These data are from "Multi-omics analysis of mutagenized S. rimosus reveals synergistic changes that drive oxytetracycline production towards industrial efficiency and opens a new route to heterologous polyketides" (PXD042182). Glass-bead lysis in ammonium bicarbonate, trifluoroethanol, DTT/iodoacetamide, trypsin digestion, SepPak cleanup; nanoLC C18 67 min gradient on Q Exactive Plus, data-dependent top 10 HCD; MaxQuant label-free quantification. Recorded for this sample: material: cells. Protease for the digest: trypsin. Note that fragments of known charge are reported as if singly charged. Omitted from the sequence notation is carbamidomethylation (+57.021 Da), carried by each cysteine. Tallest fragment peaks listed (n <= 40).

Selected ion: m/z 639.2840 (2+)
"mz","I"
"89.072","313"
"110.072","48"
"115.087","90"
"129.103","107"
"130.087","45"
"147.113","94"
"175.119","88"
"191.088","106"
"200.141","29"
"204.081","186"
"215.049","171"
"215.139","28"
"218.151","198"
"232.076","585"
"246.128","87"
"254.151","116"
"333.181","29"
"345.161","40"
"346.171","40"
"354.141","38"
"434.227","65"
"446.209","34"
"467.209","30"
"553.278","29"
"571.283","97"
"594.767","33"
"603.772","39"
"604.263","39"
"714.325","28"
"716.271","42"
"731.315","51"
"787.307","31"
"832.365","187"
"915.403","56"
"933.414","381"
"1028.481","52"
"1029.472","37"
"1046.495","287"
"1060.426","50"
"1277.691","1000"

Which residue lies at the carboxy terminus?
It is lysine (K).

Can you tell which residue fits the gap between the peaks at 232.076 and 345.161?
A difference of 113.085 is observed; it matches leucine or isoleucine (L/I), residue mass 113.084.

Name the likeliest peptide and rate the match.
ACLTTCHTDAK
Conf.: very high, 99%
Other candidates: none found

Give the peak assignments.
110.072 -> imm. H; 129.103 -> y1-H2O+; 130.087 -> y1-NH3+; 147.113 -> y1+; 200.141 -> y2-H2O+; 204.081 -> a2+; 215.139 -> internal LT; 218.151 -> y2+; 232.076 -> b2+; 333.181 -> y3+; 345.161 -> b3+; 354.141 -> internal HTD; 434.227 -> y4+; 446.209 -> b4+; 467.209 -> y8++; 553.278 -> y5-H2O+; 571.283 -> y5+; 594.767 -> y10-H2O++; 603.772 -> y10++; 731.315 -> y6+; 832.365 -> y7+; 915.403 -> y8-H2O+; 933.414 -> y8+; 1028.481 -> y9-H2O+; 1029.472 -> y9-NH3+; 1046.495 -> y9+; 1060.426 -> b9+

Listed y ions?
y1, y2, y3, y4, y5, y6, y7, y8, y9 and y10.